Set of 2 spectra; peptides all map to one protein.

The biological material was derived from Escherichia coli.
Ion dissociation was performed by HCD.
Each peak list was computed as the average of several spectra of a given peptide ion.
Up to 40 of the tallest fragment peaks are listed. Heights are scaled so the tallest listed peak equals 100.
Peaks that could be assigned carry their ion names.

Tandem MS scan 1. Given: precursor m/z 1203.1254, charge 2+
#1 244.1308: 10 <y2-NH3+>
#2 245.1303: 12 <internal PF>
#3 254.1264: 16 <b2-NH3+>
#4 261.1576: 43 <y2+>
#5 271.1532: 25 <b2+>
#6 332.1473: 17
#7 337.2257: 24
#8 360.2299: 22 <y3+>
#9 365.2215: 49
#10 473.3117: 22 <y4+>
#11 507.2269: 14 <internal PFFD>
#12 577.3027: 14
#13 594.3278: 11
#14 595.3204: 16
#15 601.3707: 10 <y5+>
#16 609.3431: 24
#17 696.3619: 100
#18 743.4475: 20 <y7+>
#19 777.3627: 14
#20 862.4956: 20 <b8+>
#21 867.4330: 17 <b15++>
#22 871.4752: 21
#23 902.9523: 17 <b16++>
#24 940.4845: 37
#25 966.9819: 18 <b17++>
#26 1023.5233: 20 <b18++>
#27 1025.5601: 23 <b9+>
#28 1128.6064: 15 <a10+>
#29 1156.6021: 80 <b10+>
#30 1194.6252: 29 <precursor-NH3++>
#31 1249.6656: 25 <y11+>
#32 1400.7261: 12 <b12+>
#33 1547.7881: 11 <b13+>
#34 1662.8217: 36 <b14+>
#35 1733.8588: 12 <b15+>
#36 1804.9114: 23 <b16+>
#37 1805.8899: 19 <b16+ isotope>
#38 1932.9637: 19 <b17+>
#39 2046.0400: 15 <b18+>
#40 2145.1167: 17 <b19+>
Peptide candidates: {"NRPPQGLVYMPFFDAAQLVNK": "secure"}

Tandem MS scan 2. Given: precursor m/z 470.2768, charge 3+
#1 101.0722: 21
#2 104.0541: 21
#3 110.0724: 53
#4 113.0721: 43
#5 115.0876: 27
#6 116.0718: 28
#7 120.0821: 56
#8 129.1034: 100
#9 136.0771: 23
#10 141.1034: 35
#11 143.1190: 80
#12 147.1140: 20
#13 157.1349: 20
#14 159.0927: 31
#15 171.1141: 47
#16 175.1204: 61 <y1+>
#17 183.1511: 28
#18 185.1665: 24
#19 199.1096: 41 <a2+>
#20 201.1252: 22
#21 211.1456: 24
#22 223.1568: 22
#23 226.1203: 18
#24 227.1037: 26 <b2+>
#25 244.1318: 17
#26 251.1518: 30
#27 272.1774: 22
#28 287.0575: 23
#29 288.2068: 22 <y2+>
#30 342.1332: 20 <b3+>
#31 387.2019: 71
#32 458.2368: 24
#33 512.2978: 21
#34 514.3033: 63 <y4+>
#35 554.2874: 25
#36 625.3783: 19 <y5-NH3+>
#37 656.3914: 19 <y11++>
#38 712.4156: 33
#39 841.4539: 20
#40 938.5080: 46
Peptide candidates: {"PEDLLAKKPELR": "secure"}

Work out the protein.
Periplasmic nitrate reductase (napA, P33937).

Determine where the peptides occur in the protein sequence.
PEDLLAKKPELR (576-587), NRPPQGLVYMPFFDAAQLVNK (783-803).

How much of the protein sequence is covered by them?
4% coverage, from 33 of 828 residues.